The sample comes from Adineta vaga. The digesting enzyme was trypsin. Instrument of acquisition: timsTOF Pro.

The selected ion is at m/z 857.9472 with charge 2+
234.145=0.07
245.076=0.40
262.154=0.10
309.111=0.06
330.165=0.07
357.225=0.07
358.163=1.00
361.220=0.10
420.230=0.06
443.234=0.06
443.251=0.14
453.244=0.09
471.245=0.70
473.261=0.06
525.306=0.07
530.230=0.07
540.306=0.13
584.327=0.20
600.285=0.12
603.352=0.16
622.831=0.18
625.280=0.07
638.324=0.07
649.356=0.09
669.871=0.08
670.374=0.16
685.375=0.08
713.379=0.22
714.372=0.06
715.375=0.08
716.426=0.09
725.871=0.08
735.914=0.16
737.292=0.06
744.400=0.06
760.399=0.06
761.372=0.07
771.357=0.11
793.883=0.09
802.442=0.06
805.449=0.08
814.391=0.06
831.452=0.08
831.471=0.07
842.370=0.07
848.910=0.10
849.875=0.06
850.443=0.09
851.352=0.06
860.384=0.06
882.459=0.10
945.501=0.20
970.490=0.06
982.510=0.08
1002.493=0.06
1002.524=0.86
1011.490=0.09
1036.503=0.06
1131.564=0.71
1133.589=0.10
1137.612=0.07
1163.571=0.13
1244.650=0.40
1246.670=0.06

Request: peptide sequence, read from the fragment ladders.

Neutral mass 1713.880 Da (precursor m/z 857.9472, 2+).

y ladder (C-terminus first), start = water + proton (19.018):
y2 262.154: +243.136 = possibly D + K, or R + S
y3 361.220: +99.066 = V
y5 603.352: +242.132 = possibly E + L/I, or K + N
y6 716.426: +113.074 = L/I
y7 831.452: +115.026 = D
y8 945.501: +114.049 = N
y9 1002.524: +57.023 = G
y10 1131.564: +129.040 = E
y11 1244.650: +113.086 = L/I
Remainder from the last y ion to MH+: 470.24 = an open gap

b series, N-terminal end first, starting from the mass of a proton (1.007):
b2 245.076: +244.069 = possibly D + E, or M(+15.99) + P
b3 358.163: +113.087 = L/I
b4 471.245: +113.082 = L/I
b5 584.327: +113.082 = L/I
b6 713.379: +129.052 = E

Reading, N- to C-terminus: <244.069>LLLEGNDL<242.132>V<243.136> (unresolved stretches are given as masses). Read L as L or I.

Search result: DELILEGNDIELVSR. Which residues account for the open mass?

Gap 244.069 -> DE (244.070)
Gap 242.132 -> EL (242.127)
Gap 243.136 -> SR (243.133)
The whole peptide comes to 1713.878 Da, against 1713.880 measured.

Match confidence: 0.99
Fragment assignments: 245.076 b2; 262.154 y2; 330.165 a3; 358.163 b3; 361.220 y3; 443.251 a4; 471.245 b4; 473.261 y8(2+); 584.327 b5; 603.352 y5; 622.831 y11(2+); 670.374 y12-H2O(2+); 685.375 a6; 713.379 b6; 716.426 y6; 735.914 y13(2+); 831.452 y7; 945.501 y8; 1002.524 y9; 1131.564 y10; 1244.650 y11